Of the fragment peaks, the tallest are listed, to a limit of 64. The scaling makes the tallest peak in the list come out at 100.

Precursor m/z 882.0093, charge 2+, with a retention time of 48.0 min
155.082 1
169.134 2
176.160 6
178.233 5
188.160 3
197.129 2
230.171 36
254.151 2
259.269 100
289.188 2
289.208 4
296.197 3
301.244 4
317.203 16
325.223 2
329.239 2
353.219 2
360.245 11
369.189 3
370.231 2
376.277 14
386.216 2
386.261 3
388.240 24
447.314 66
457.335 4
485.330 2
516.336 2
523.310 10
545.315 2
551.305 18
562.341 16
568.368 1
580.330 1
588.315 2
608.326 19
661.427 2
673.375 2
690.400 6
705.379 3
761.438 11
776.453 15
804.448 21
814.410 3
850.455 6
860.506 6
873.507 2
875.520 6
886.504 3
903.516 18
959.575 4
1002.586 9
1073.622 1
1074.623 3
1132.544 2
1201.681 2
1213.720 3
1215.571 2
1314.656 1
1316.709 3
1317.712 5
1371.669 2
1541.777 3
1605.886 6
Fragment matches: y1+ +K(+229.16) at 376.28 | y2+ +A at 447.31 | y3+ +N(+0.98) at 562.34 | y4+ +Q at 690.40 | y5+ +A at 761.44 | y6+ +V at 860.51 | y7+ +V at 959.58 | b1+ +(+229.16)-S at 317.20 | b2+ +A at 388.24 | b3+ +Y at 551.31 | b4+ +G at 608.33 | b5+ +P at 705.38 | b6+ +V at 804.45 | b7+ +V at 903.52 | b8+ +V at 1002.59 | b9+ +A at 1073.62 | b10+ +Q at 1201.68 | b11+ +N(+0.98) at 1316.71 | y3-NH3+ at 545.32 | y4-NH3+ at 673.38 | b2-H2O+ at 370.23 | a1+ at 289.21 | a2+ at 360.25 | a3+ at 523.31 | a4+ at 580.33 | a6+ at 776.45 | a7+ at 875.52 | int. GP at 155.08 | int. PV-CO at 169.13 | int. PV at 197.13 | int. GPV at 254.15 | int. PVV at 296.20 | int. GPVV at 353.22 | intact tag at 230.17 | b11+ isotope at 1317.71
Candidate: (+229.16)-SAYGPVVVAQN(+0.98)AK(+229.16), probability 99%
Modified residues: a TMT 6/10/11-plex tag on the N-terminus, deamidation on N11 and a TMT 6/10/11-plex tag on K13
Formula: C74[13C]8H133N17[15N]2O23
Calculated mass: 1762.0031 Da
Precursor mass error: +0.5 ppm
Intensity explained: 67%
Organism: Bacillus subtilis
Precursor neutral mass: 1762.004 Da

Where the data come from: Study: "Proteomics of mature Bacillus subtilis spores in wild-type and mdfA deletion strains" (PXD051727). organism=Bacillus subtilis PY79. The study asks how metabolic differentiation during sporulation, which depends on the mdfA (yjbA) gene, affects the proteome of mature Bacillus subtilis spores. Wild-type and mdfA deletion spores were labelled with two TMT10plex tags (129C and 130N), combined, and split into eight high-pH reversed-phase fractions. The sample: strain: PY79; material: mature spores; extract: high pH reversed-phase peptide fraction; fraction: 4. The sample was digested using trypsin. Instrument = Orbitrap Fusion.